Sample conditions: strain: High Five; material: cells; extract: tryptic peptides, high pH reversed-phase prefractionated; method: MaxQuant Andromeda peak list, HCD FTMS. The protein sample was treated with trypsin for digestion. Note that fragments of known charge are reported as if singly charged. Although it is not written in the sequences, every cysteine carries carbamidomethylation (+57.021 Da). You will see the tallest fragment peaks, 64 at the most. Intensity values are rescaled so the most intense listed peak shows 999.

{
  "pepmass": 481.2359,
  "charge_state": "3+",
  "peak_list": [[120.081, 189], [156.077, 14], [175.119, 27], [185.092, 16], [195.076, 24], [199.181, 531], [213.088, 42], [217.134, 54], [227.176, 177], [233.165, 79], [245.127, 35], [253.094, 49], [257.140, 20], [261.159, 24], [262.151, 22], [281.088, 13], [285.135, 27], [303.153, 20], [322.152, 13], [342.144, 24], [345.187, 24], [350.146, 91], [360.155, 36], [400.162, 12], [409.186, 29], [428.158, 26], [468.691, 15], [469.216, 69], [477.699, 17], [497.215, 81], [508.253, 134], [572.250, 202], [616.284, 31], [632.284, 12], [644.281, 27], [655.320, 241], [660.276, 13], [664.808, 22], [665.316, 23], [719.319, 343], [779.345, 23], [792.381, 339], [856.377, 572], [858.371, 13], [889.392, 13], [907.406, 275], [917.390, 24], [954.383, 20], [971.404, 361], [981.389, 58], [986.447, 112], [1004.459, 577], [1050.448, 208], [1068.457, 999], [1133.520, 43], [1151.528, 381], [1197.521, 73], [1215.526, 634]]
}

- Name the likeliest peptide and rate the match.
  LLFPDHFYM[+15.9949]SR
How sure: 0.99

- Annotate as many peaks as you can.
  120.081 = immonium F, 175.119 = y1, 185.092 = internal-PD-CO, 199.181 = a2, 213.088 = internal-PD, 227.176 = b2, 233.165 = internal-LF-CO, 245.127 = y2-NH3, 253.094 = internal-DH, 257.140 = internal-HF-CO, 261.159 = internal-LF, 262.151 = y2, 285.135 = internal-HF, 345.187 = y3-CH4SO, 350.146 = internal-PDH, 360.155 = internal-FPD, 400.162 = internal-DHF, 409.186 = y3, 497.215 = internal-FPDH, 508.253 = b8-H2O^2, 572.250 = y4, 655.320 = y5-CH4SO, 660.276 = internal-PDHFY, 664.808 = y10^2, 665.316 = y10^2 M+1, 719.319 = y5, 792.381 = y6-CH4SO, 856.377 = y6, 907.406 = y7-CH4SO, 954.383 = y7-NH3, 971.404 = y7, 1004.459 = y8-CH4SO, 1050.448 = y8-H2O, 1068.457 = y8, 1151.528 = y9-CH4SO, 1197.521 = y9-H2O, 1215.526 = y9

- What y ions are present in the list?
  y1, y2, y3, y4, y5, y6, y7, y8, y9 and y10.

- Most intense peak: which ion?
  The ion y8 accounts for m/z 1068.457: the last 8 residues (PDHFYMSR), charge 1+.

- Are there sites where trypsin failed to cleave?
  Missed cleavages: none.

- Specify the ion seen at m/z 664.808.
  That peak, m/z 664.808, is y10^2: the last 10 residues (LFPDHFYMSR), charge 2+.